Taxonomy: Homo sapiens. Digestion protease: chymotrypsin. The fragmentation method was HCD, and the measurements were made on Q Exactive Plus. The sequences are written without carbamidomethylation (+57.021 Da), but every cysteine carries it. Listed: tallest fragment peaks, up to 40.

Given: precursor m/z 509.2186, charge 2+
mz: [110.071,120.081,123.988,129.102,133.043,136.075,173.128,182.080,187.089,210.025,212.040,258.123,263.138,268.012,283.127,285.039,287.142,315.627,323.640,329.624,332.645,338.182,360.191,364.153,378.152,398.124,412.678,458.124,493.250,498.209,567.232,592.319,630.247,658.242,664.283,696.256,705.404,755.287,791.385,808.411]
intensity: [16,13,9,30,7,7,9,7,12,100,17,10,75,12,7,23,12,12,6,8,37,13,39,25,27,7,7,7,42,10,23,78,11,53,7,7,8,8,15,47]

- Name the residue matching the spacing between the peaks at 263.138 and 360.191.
  Delta = 97.053; match: proline (P) (residue mass 97.053).

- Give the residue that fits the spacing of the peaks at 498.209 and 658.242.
  Between the peaks lies a gap of 160.033, matching cysteine (C) with carbamidomethylation, for which the residue mass is 160.031.

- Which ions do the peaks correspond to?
  263.138  y2 +PF
360.191  y3 +P
338.182  b3 +SIH
498.209  b4 +C
658.242  b5 +C
329.624  b5²⁺
755.287  b6 +P
378.152  b6²⁺
173.128  a2
630.247  a5
458.124  internal-HCC
110.071  immonium H
120.081  immonium F
133.043  immonium C(cam)

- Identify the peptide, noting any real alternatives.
  - SIHCCPPF (prob. 98%)

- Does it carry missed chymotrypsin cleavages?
  No.

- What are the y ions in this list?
  y2 and y3.